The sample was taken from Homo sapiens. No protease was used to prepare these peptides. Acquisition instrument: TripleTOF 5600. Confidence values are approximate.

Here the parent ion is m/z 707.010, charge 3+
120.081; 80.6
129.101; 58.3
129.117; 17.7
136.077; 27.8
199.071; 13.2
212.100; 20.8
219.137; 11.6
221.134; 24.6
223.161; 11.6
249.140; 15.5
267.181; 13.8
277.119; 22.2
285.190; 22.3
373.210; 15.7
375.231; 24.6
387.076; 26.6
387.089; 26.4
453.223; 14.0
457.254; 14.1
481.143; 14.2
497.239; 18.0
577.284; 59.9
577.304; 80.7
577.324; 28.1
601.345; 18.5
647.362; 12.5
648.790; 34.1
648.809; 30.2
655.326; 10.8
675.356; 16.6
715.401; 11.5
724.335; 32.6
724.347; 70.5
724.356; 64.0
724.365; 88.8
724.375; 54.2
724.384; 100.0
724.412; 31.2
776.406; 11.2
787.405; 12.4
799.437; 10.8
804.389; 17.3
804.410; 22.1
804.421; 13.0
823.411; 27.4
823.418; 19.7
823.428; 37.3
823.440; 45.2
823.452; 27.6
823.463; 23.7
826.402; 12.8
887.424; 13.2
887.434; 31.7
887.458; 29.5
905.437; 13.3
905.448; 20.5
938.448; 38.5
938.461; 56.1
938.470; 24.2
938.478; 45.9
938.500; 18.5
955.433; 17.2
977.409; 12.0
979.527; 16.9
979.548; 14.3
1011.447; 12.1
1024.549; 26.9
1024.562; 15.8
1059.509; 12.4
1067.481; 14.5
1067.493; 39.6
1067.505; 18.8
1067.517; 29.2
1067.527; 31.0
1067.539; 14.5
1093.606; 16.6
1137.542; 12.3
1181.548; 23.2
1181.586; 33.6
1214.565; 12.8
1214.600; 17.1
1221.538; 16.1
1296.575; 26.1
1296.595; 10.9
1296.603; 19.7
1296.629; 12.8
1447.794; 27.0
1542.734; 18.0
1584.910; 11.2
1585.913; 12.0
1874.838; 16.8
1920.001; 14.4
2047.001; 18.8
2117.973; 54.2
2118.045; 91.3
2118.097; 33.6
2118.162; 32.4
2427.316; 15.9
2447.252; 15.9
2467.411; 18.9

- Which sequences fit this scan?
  {"DKRFQETFEDVFSDRSL": "almost certain, 99%"}

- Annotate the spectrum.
  219.14 → y2
375.23 → y3
577.30 → y5
724.37 → y6
823.43 → y7
938.46 → y8
1067.51 → y9
1214.57 → y10
938.45 → y15++
675.36 → b5
804.41 → b6
905.45 → b7
453.22 → b7++
1181.55 → b9
1296.60 → b10
648.79 → b10++
1542.73 → b12
887.43 → b7-H2O
647.36 → a5
776.41 → a6
120.08 → imm(F)
129.12 → imm(R)

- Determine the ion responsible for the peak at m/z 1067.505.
  The signal at m/z 1067.505 is annotated y9: the last 9 residues (EDVFSDRSL), charge 1+.

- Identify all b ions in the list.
  b5, b6, b7, b9, b10 and b12.

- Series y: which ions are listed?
  y2, y3, y5, y6, y7, y8, y9, y10 and y15.